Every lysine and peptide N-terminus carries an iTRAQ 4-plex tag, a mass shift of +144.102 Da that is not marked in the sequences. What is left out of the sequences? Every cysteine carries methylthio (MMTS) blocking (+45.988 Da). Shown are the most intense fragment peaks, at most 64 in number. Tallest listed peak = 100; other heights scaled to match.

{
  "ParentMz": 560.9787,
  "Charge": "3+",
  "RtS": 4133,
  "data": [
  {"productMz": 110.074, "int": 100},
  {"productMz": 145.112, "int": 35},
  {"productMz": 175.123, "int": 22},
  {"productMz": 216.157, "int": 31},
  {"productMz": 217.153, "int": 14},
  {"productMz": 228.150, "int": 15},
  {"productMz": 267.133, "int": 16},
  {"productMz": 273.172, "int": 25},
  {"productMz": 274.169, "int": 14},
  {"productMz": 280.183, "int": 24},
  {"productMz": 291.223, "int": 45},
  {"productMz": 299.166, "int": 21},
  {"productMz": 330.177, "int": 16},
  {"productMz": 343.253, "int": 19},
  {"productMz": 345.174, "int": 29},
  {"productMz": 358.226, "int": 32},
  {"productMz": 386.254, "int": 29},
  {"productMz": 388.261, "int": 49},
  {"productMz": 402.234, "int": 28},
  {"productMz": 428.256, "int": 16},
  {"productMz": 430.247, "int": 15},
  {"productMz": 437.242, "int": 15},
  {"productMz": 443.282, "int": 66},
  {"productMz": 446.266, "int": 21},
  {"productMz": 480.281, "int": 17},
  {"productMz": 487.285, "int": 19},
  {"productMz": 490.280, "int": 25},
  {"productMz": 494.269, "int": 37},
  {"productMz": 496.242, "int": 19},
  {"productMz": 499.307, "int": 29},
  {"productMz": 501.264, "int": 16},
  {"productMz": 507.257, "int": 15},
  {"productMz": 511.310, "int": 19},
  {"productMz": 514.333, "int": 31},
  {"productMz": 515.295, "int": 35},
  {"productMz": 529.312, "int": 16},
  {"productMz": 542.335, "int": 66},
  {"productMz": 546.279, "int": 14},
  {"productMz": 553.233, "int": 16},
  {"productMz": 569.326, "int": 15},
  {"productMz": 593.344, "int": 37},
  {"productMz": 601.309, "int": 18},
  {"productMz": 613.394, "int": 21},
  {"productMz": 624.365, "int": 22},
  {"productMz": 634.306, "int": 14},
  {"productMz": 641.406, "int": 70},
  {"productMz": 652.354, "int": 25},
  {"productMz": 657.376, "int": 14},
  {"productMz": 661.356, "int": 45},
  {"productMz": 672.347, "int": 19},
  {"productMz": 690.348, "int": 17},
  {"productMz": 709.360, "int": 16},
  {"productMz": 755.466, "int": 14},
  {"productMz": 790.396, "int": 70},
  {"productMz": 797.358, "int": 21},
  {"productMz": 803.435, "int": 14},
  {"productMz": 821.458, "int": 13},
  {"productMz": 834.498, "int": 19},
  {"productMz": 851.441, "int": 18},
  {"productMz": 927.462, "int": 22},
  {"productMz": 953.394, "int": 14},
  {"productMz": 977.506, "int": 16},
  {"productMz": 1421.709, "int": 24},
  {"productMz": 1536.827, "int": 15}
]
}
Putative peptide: QLGVVLHENTAVTR
Posterior probability: 99%
Also possible: nothing close
Precursor error: -17.7 ppm | Matched intensity: 28% | Bond coverage: 10 of 13 | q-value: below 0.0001 | From protein: FAD-dependent oxidoreductase (DN052_15980, A0A2W1KBT0) | Protein's organism: Acidithiobacillus ferrooxidans | Observed mass: 1679.914 Da
Fragment assignments: {"y4": 446.266, "y5++": 274.169, "y6": 661.356, "y7": 790.396, "y8": 927.462, "b1": 273.172, "b2": 386.254, "b3": 443.282, "b4": 542.335, "b5": 641.406, "y4-H2O": 428.256, "y5-H2O": 529.312}

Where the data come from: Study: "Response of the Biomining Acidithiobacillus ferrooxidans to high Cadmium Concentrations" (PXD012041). Species of origin: Acidithiobacillus ferrooxidans ATCC 53993. The sample: strain: ATCC 53993; material: cells; itraq mix: control (114), adapted to 100 mM CdSO4 (115), 60 min shock in 75 mM CdSO4 (116). Proteins were digested with trypsin. Recorded on TripleTOF 5600.